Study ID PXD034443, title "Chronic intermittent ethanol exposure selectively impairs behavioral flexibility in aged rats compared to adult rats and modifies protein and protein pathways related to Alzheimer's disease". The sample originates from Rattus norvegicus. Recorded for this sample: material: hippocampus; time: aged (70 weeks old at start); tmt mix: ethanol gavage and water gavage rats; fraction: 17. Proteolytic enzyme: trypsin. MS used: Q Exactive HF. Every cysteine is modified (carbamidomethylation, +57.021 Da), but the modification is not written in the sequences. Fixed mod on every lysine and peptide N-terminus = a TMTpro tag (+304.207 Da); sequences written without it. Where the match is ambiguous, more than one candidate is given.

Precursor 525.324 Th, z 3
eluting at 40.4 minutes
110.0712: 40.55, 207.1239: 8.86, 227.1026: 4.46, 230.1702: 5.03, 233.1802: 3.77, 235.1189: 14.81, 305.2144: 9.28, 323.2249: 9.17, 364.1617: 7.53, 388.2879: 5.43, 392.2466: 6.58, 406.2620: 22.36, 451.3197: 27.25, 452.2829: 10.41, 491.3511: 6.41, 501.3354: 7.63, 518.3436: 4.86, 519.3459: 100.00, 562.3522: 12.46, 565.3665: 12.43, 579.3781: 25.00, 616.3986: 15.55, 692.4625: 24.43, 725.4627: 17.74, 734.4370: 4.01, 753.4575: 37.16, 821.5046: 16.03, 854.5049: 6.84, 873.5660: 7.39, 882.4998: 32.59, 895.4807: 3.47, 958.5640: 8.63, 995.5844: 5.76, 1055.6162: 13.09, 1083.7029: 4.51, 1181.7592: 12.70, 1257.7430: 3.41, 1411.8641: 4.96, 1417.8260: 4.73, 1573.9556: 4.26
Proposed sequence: TIPHEIQK (confidence 99%)
Modifications: only the fixed ones
Chemical formula: C59[13C]14H122N14[15N]4O19
Monoisotopic mass: 1572.9485 Da
Share of listed intensity explained: 81%
Cleavages seen: 7 of 7
Taxon: Rattus norvegicus
Measured neutral mass: 1572.950 Da
Termini: one end was not made by the enzyme
Annotation:
mz,ion
110.07,imm(H)
207.12,internal-PH-28
235.12,internal-PH
305.21,intact tag
364.16,internal-PHE
406.26,b1
451.32,y1
491.35,a2
501.34,b2-18
519.35,b2
562.35,y2-17
579.38,y2
616.40,b3
692.46,y3
725.46,a4
753.46,b4
821.50,y4
854.50,a5
882.50,b5
958.56,y5
995.58,b6
1055.62,y6
1573.96,precursor